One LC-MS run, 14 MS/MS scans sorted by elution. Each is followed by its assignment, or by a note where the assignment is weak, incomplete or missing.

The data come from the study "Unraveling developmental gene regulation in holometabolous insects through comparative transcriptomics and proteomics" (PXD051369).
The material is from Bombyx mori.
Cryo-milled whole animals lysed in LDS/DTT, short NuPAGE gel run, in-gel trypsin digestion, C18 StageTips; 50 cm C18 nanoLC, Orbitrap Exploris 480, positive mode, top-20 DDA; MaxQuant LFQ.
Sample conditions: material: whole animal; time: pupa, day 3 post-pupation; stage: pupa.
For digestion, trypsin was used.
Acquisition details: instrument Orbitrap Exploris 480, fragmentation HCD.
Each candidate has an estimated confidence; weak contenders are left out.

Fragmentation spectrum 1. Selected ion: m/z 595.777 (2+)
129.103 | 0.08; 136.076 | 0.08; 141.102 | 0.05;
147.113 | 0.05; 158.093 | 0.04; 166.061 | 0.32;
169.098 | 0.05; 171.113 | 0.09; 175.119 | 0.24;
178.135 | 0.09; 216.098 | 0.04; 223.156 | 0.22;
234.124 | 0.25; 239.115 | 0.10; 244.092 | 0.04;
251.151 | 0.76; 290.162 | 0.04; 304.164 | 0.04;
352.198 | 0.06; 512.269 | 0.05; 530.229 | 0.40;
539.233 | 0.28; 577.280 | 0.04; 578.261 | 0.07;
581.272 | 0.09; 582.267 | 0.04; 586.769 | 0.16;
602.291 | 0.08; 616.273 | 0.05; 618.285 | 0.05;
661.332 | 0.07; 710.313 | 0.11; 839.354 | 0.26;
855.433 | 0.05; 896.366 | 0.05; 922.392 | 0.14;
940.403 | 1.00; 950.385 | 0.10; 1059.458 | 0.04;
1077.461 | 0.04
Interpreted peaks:
940.40,y7
251.15,b2
530.23,y8-H2O^2
539.23,y8^2
839.35,y6
175.12,y1
223.16,a2
586.77,precursor-H2O^2
922.39,y7-H2O
710.31,y5
239.12,HT internal
581.27,y4
136.08,imm(Y)
352.20,b3
1059.46,y8-H2O
1077.46,y8
244.09,EN internal
304.16,y2
216.10,EN-CO internal
158.09,y1-NH3
Peptide candidates:
1) LHTEENYER - very high
Matched intensity: 72% | Bond coverage: 7 of 8 | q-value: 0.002

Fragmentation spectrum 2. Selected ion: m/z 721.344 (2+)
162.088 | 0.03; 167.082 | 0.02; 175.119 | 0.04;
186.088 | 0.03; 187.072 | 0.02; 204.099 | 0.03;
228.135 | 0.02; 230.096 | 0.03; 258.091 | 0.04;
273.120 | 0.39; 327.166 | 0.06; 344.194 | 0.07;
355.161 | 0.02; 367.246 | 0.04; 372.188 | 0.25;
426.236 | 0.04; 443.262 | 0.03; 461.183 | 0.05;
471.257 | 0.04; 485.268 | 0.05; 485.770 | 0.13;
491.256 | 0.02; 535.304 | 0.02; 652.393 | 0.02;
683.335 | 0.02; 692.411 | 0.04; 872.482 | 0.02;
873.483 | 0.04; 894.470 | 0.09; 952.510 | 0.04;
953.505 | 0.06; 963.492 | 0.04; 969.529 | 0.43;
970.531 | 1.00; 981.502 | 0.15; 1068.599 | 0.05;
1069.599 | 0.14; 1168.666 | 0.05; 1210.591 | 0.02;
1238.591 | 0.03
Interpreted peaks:
981.50,b9
894.47,b8
953.51,a9
461.18,y4
963.49,b9-H2O
692.41,b6
367.25,b3
186.09,y2-H2O
204.10,y2
1238.59,b11
187.07,y2-NH3
491.26,b9^2
1210.59,a11
Peptide candidates:
1) RPLPLDSDSPC[Carbamidomethyl]AN - high
Matched intensity: 17% | Bond coverage: 5 of 12 | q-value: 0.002 | Organism: Bombyx mori

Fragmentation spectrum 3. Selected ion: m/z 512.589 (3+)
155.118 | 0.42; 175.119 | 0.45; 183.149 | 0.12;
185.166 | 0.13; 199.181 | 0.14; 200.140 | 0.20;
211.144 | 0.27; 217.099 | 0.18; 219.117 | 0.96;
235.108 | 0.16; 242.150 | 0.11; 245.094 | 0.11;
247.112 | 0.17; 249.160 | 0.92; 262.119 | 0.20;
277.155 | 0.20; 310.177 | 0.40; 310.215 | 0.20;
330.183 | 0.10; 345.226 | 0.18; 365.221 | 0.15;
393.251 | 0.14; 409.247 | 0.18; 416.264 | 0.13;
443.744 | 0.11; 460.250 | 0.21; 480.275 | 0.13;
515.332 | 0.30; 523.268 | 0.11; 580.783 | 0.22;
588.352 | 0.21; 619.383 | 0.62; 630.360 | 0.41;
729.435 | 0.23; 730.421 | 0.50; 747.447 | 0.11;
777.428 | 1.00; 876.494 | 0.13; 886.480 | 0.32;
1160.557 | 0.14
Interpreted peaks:
175.12,y1
580.78,y10^2
588.35,y5
460.25,y4
262.12,b2
345.23,y3
1160.56,y10
245.09,b2-NH3
523.27,y9^2
Peptide candidates:
1) FNIDDDNLKDAVR via the M+1 peak - very high
Matched intensity: 17% | Bond coverage: 7 of 12 | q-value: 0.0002 | Organism: Bombyx mori

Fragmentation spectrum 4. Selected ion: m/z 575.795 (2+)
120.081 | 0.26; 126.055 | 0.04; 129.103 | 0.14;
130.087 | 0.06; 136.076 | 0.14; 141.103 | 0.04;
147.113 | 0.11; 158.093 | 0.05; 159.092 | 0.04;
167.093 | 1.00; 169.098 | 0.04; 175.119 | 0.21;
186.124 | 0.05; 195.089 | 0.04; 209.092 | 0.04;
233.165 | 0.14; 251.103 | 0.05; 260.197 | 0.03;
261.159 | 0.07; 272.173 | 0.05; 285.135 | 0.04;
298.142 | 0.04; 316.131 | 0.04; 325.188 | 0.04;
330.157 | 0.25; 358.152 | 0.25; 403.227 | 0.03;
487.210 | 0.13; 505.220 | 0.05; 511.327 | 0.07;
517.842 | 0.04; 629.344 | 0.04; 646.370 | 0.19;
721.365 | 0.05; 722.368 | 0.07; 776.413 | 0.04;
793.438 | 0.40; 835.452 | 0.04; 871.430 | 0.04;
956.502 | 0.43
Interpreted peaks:
167.09,a1
956.50,y7
793.44,y6
120.08,imm(F)
358.15,b2
330.16,a2
175.12,y1
646.37,y5
136.08,imm(Y)
487.21,b3-H2O
505.22,b3
158.09,y1-NH3
325.19,PVQ internal
629.34,y5-NH3
776.41,y6-NH3
Peptide candidates:
1) H[Carbamidomethyl]YFPVQFR - moderate
2) [Carbamidomethyl]-HYFPVQFR - very low
The site of the modification is ambiguous.

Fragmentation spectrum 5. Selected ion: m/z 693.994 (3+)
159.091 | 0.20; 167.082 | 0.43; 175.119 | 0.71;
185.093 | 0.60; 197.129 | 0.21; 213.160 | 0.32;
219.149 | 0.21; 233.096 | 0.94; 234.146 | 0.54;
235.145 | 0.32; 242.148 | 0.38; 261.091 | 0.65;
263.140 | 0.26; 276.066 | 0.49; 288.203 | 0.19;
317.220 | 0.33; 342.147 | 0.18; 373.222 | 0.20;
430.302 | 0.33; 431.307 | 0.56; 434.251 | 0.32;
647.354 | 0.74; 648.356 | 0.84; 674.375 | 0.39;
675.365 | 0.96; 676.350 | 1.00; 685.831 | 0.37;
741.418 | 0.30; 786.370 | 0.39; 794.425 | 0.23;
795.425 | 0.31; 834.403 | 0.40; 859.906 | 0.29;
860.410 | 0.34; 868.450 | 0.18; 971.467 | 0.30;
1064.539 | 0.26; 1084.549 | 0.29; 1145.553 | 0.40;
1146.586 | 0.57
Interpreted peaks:
233.10,a2
261.09,b2
234.15,y2
834.40,y7
786.37,y14^2
674.38,y6
860.41,y15^2 isotope
971.47,y8
859.91,y15^2
1084.55,y9
342.15,b3-H2O
Peptide candidates:
1) EMVFGNC[Carbamidomethyl]GVLHC[Carbamidomethyl]PTLESK via the M+2 peak - high
Matched intensity: 28% | Bond coverage: 8 of 17 | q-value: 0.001

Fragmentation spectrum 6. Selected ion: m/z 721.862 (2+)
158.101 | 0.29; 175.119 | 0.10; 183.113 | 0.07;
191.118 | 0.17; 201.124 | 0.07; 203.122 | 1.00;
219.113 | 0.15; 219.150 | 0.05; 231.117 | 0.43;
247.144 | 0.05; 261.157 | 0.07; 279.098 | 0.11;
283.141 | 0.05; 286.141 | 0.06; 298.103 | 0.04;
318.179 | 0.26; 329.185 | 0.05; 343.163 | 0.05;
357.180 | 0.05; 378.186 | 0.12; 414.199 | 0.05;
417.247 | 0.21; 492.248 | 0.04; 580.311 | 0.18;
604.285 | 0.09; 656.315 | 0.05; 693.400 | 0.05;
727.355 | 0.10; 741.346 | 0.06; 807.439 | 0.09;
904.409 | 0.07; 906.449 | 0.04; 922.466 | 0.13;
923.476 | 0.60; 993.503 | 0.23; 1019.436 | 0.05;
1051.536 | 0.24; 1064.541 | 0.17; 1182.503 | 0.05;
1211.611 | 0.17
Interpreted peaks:
203.12,a2
923.48,y8 isotope
231.12,b2
318.18,y3
993.50,y9
417.25,y4
580.31,y5
1064.54,y10
191.12,FA-CO internal
1211.61,y11
219.11,FA internal
922.47,y8
378.19,b3
807.44,y7
261.16,y2
343.16,DNL internal
219.15,VF-CO internal
414.20,ADNL internal
693.40,y6
247.14,VF internal
Peptide candidates:
1) MVFAADNLYVGNK via the M+1 peak - very high
Matched intensity: 72% | Bond coverage: 10 of 12 | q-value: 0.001 | Organism: Bombyx mori

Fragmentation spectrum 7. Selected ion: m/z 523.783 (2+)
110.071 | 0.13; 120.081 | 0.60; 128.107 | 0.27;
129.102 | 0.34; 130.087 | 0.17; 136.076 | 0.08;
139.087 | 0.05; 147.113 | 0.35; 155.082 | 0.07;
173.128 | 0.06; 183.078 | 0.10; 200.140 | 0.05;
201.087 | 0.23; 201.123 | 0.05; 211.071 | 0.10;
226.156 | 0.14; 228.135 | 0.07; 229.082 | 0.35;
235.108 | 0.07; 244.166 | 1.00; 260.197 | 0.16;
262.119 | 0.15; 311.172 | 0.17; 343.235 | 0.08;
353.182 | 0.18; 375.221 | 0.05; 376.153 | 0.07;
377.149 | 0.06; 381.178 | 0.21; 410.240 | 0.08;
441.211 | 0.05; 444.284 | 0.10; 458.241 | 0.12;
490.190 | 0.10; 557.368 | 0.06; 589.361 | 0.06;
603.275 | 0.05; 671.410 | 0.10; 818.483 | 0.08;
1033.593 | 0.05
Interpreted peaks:
244.17,y2
120.08,imm(F)
147.11,y1
229.08,b2
129.10,y1-H2O
201.09,a2
130.09,y1-NH3
262.12,FN internal
226.16,y2-H2O
490.19,b4
211.07,b2-H2O
444.28,y4
671.41,y6
818.48,y7
343.24,y3
376.15,b3
228.14,NI internal
377.15,DFN internal
557.37,y5
173.13,TV-CO internal
200.14,NI-CO internal
201.12,TV internal
603.28,b5
Peptide candidates:
1) [Acetyl]-ADFNITVPK - high
Matched intensity: 70% | Bond coverage: 7 of 8 | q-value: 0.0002 | Organism: Bombyx mori

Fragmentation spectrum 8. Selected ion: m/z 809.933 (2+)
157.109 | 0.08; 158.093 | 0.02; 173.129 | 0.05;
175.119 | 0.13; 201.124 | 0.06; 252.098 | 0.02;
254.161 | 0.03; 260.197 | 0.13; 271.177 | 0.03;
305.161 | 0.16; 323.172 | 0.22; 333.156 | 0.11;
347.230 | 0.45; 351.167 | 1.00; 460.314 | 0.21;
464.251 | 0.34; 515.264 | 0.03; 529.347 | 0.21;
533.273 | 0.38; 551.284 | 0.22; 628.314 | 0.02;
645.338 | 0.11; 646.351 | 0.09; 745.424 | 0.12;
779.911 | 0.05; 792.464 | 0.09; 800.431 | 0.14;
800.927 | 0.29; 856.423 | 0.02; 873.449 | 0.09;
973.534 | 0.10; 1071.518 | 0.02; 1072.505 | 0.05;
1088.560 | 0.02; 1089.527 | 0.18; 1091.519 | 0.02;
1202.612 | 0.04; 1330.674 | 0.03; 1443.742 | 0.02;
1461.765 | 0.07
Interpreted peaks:
800.93,precursor-NH3^2
529.35,y4
1089.53,b9
800.43,precursor-H2O^2
175.12,y1
745.42,y6
645.34,b5
973.53,y8
873.45,b7
157.11,y1-H2O
1461.77,y12
1072.51,b9-NH3
1202.61,b10
1330.67,b11
271.18,y2-NH3
254.16,b2
158.09,y1-NH3
1071.52,b9-H2O
1088.56,y9
856.42,b7-NH3
1443.74,b12
628.31,b5-NH3
Peptide candidates:
1) RPYLDIDTDLQLR via the M+1 peak - very high
Matched intensity: 34% | Bond coverage: 9 of 12 | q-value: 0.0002

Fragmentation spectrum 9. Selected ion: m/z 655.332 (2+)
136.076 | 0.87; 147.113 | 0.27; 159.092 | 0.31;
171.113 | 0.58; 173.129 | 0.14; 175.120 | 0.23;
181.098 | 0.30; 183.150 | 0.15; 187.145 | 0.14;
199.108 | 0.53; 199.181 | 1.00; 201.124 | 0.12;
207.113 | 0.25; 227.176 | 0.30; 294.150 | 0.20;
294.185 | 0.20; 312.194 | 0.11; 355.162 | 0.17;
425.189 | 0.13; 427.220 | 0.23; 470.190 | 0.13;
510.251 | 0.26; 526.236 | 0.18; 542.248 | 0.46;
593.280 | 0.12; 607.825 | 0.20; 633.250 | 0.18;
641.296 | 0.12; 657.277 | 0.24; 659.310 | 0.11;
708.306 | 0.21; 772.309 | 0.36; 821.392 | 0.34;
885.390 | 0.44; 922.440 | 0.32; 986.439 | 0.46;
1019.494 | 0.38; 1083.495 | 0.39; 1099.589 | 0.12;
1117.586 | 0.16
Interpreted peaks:
199.18,a2
542.25,y9^2
986.44,y8
885.39,y7
1083.50,y9
1019.49,y9-CH4SO
772.31,y6
821.39,y7-CH4SO
922.44,y8-CH4SO
227.18,b2
147.11,y1
510.25,y9-CH4SO^2
657.28,y5
427.22,PTLD internal
708.31,y6-CH4SO
294.19,LPT-H2O internal
294.15,y2
526.24,y4
425.19,y3
593.28,y5-CH4SO
312.19,LPT internal
659.31,PTLDMT internal
Peptide candidates:
1) LLPTLDMTMM[Oxidation]K - high
2) LLPTLDMTM[Oxidation]MK - very low
The site of the modification is ambiguous.
Matched intensity: 59% | Bond coverage: 9 of 10 | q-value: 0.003

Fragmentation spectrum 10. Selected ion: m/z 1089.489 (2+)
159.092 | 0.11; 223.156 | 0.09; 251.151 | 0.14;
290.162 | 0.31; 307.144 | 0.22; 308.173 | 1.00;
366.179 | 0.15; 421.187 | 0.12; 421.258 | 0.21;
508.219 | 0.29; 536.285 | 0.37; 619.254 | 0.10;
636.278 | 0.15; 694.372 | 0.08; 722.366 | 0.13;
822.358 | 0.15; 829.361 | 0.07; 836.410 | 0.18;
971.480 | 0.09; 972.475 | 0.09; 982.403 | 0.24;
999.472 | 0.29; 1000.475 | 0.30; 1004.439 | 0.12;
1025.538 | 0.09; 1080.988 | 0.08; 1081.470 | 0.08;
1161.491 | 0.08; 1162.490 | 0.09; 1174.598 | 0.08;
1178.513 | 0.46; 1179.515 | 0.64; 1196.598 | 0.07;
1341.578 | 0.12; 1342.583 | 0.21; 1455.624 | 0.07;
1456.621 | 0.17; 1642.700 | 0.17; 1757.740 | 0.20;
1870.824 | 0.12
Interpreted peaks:
308.17,b3
1179.52,y9 isotope
1178.51,y9
536.29,b5
290.16,b3-H2O
1000.48,b8 isotope
999.47,b8
508.22,y4
307.14,y2
421.26,b4
1342.58,y10 isotope
836.41,b7
1456.62,y11 isotope
822.36,y6
636.28,y5
366.18,HLD internal
251.15,LH internal
722.37,b6
421.19,y3
1341.58,y10
1870.82,b15
159.09,imm(W)
619.25,y5-NH3
223.16,LH-CO internal
972.48,a8 isotope
971.48,a8
1162.49,y9-NH3 isotope
694.37,a6
1081.47,y8
1161.49,y9-NH3
1455.62,y11
Peptide candidates:
1) GLHLDWNYPVC[Carbamidomethyl]WQSNC[Carbamidomethyl]K via the M+1 peak - very high
Matched intensity: 85% | Bond coverage: 12 of 16 | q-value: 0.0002 | Organism: Bombyx mori

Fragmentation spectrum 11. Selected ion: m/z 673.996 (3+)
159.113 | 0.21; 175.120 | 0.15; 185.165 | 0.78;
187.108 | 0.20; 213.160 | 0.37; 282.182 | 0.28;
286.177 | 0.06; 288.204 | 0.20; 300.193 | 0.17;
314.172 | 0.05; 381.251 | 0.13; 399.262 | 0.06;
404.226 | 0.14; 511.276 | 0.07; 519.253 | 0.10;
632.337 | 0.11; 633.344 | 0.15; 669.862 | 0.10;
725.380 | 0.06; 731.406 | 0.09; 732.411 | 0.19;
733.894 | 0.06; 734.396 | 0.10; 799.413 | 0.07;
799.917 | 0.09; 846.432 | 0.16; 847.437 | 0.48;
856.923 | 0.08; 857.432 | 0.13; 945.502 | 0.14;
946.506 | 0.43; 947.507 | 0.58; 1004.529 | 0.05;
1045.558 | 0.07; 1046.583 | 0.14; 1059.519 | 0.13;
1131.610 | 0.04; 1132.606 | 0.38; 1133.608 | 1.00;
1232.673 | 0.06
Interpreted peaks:
175.12,y1
857.43,y14^2 isotope
734.40,y12^2 isotope
669.86,y11^2
799.92,y13^2 isotope
856.92,y14^2
799.41,y13^2
511.28,y8^2
733.89,y12^2
725.38,y12-NH3^2
Peptide candidates:
1) SSMDMQGFIPEYLSTRR via the M+2 peak - high
Matched intensity: 12% | Bond coverage: 6 of 16 | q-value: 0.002

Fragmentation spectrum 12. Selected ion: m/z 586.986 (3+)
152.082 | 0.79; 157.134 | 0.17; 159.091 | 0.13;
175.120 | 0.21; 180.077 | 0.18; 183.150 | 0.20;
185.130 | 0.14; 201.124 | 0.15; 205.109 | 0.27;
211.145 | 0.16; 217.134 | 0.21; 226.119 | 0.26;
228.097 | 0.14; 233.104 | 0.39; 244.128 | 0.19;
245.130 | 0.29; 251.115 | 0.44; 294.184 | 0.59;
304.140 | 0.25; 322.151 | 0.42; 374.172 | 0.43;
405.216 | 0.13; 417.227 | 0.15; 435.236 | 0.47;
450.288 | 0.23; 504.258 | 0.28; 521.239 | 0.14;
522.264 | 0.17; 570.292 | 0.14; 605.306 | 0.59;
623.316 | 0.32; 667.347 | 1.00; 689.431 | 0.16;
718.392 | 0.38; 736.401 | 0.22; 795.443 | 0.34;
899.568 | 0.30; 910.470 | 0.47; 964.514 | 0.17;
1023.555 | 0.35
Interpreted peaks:
667.35,y5
152.08,a1
605.31,b6-H2O
294.18,y2
910.47,y7
435.24,b4
251.12,b2
374.17,PFE internal
322.15,b3
233.10,b2-H2O
718.39,b7-H2O
1023.56,y8
795.44,y6
623.32,b6
245.13,PF internal
504.26,b5-H2O
304.14,b3-H2O
736.40,b7
217.13,PF-CO internal
244.13,DK internal
180.08,b1
157.13,AI-CO internal
522.26,b5
964.51,b9
201.12,IS internal
417.23,b4-H2O
185.13,AI internal
521.24,PFEF internal
570.29,y4
405.22,y3-H2O
Peptide candidates:
1) [Acetyl]-HAAISTLLDKPFEFK - high
Matched intensity: 83% | Bond coverage: 12 of 14 | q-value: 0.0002 | Organism: Bombyx mori

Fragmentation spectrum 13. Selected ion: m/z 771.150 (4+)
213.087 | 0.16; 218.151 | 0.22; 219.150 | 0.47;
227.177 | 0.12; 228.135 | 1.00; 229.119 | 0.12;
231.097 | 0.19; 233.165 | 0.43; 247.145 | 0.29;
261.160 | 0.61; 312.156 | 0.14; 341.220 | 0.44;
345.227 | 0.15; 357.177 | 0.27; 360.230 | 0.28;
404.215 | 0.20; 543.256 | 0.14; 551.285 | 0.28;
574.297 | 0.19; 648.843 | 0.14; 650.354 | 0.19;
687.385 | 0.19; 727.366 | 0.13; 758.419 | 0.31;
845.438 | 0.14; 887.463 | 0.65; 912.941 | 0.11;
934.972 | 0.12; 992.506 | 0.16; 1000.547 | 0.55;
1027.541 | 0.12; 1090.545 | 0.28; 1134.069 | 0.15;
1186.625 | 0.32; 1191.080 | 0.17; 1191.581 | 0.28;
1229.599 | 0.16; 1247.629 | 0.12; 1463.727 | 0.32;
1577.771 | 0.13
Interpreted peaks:
228.14,b2
341.22,b3
1463.73,y13
360.23,LFV internal
1090.55,y19^2
1191.58,y21^2 isotope
551.29,y5
218.15,y2
404.22,y4
650.35,y6
1191.08,y21^2
1229.60,y11
1134.07,y20^2
312.16,PDV internal
1577.77,y14
727.37,y19^3
934.97,y16^2
1247.63,y22^2
1027.54,y9
Peptide candidates:
1) NILFVINSPDVYKNPHSDTYIVFGEAK via the M+1 peak - very high
Matched intensity: 45% | Bond coverage: 15 of 26 | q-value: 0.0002 | Organism: Bombyx mori

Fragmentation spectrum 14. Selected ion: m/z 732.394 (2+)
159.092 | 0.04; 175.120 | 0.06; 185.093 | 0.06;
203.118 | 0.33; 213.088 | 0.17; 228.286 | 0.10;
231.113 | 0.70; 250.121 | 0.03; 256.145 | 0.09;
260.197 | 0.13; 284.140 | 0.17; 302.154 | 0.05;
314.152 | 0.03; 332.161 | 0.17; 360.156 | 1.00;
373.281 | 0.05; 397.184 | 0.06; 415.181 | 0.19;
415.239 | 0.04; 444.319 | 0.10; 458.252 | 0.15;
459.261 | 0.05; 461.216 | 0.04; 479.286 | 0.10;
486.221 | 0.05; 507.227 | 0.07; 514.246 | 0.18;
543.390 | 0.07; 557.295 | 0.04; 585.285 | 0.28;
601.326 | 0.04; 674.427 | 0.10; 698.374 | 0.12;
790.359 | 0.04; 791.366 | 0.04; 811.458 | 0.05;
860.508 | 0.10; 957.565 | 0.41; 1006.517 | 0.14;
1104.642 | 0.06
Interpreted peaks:
360.16,b3
231.11,b2
957.57,y8
203.12,a2
585.29,PWMVA internal
415.18,PWM internal
514.25,PWMV internal
332.16,a3
284.14,PW internal
260.20,y2
698.37,PWMVAI internal
674.43,y6
479.29,y8^2
860.51,y7
444.32,y4
256.15,PW-CO internal
507.23,b4
543.39,y5
1104.64,y9
302.15,MVA internal
373.28,y3
415.24,MVAI internal
159.09,imm(W)
790.36,b6
Peptide candidates:
1) [Delta:H(2)C(2)]-FGEFPWMVAILK - high
Matched intensity: 80% | Bond coverage: 9 of 11 | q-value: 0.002 | Organism: Bombyx mori